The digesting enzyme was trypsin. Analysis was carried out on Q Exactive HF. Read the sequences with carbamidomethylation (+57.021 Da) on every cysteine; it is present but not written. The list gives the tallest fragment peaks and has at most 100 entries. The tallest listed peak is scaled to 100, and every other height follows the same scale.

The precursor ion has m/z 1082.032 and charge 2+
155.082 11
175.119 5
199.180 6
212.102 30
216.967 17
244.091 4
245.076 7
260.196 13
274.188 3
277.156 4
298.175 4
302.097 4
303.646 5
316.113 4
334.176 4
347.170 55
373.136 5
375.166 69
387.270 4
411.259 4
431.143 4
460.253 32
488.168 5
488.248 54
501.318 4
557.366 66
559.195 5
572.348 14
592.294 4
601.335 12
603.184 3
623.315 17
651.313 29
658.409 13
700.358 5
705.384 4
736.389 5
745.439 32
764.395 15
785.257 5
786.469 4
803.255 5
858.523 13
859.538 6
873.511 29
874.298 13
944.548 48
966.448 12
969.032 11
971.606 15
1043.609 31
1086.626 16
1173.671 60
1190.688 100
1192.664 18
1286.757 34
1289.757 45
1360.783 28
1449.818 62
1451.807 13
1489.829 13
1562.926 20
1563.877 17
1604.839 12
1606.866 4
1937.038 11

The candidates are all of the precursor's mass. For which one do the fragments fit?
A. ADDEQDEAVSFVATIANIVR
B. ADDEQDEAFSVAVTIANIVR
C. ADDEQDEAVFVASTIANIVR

It is C, ADDEQDEAVFVASTIANIVR. The number of matched b and y ions is 16 for A, 15 for B and 19 for C.

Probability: 99%
Explained peaks:
175.119 → y1
274.188 → y2
302.097 → b3
316.113 → internal DEA
373.136 → internal DEQ
387.270 → y3
431.143 → b4
501.318 → y4
559.195 → b5
572.348 → y5
785.257 → b7-H2O
786.469 → y7
803.255 → b7
873.511 → y8
874.298 → b8
944.548 → y9
1043.609 → y10
1173.671 → y11-NH3
1190.688 → y11
1289.757 → y12
1360.783 → y13
1489.829 → y14
1604.839 → y15
Probably co-isolated: ILPGGYIYLSDLLSTPSILK, charge 2, m/z 1082.12; its peaks: y2 260.196, y5 557.366, b6 601.335, y6 658.409, y7 745.439, y8 858.523, y9 971.606, y12 1286.757, y13 1449.818, b15 1606.866